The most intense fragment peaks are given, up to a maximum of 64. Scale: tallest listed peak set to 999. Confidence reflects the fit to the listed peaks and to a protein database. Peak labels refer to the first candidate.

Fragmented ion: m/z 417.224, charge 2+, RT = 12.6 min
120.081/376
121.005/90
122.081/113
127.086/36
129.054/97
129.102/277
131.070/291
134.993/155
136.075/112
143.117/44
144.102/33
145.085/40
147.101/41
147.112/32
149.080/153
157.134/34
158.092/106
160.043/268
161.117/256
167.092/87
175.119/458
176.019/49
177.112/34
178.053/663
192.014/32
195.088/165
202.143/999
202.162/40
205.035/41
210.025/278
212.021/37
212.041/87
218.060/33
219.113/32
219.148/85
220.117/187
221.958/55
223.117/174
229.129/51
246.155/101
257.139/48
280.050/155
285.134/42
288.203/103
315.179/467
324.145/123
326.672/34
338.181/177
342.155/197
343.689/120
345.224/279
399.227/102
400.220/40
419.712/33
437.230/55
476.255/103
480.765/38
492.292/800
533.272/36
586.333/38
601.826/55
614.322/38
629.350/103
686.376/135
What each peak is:
120.081: immonium F
158.092: y1-NH3
175.119: y1
229.129: y2-NH3
246.155: y2
315.179: y5^2
324.145: b3-H2O
342.155: b3
343.689: y6^2
345.224: y3
492.292: y4
629.350: y5
686.376: y6
Peptide call: FGHFVAR (99%)
PTMs: none | Chemical formula: C40H56N12O8 | Theoretical neutral mass: 832.4344 Da | From protein: Nonsense-mediated mRNA decay factor SMG5 (Smg5, Q6ZPY2) | Residues whose order the peaks leave open: none

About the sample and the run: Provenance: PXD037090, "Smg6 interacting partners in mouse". The sample material stems from Mus musculus. Digestion was done with trypsin. Fragmentation: HCD; instrument: LTQ Orbitrap Elite.